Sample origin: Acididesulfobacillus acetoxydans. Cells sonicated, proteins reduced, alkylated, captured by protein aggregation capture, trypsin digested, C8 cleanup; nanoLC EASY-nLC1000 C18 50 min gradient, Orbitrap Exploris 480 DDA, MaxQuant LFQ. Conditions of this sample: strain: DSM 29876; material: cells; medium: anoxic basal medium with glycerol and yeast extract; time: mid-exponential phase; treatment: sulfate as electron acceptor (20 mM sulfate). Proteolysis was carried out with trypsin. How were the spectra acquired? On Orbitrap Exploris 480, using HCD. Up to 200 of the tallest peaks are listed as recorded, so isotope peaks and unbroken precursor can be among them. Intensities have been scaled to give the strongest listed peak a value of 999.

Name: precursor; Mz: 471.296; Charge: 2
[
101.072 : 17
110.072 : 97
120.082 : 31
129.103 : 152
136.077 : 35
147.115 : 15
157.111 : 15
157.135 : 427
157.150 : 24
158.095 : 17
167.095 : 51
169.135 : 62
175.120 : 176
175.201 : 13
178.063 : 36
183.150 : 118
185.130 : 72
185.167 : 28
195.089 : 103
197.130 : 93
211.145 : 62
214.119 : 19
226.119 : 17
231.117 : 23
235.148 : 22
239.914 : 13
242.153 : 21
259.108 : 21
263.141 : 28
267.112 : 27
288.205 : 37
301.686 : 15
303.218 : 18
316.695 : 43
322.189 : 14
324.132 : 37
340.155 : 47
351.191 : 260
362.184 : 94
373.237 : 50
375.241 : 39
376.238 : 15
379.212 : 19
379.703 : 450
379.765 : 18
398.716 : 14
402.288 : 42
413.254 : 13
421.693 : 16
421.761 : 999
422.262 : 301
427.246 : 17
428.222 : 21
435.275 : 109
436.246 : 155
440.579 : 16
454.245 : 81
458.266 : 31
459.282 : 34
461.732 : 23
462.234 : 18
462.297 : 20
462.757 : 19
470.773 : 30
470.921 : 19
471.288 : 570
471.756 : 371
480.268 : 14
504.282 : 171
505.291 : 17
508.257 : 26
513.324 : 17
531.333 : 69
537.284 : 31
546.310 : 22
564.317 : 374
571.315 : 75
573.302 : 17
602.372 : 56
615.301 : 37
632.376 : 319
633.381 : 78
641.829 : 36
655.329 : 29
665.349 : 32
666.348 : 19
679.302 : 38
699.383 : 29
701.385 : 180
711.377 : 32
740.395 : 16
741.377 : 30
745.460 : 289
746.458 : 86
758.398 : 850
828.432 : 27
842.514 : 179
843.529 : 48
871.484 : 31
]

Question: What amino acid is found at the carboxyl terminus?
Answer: Arginine, written R.

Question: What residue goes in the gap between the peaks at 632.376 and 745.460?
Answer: Gap of 113.084 observed, consistent with residue mass 113.084 for leucine or isoleucine (L/I).

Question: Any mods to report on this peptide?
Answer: No, none to report.

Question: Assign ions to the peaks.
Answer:
175.120: y1 +R
288.205: y2 +I
375.241: y3 +S
504.282: y4 +E
632.376: y5 +K
316.695: y5^2
745.460: y6 +L
373.237: y6^2
842.514: y7 +P
421.761: y7^2
197.130: b2 +VP
157.111: y1-H2O
158.095: y1-NH3
413.254: y7-NH3^2
211.145: b4-NH3^2
169.135: a2
462.297: parent-H2O^2
458.266: internal-LKES
422.262: y7^2 isotope
633.381: y5 isotope
746.458: y6 isotope

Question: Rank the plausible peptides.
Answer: VPLKESIR
Assignment confidence: high
Other possibilities: none in contention

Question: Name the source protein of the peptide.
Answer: ATP synthase subunit beta (atpD, A0A8S0XAE2), residues 422 to 429.

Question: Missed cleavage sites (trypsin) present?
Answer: 1; cleavage was missed after K4.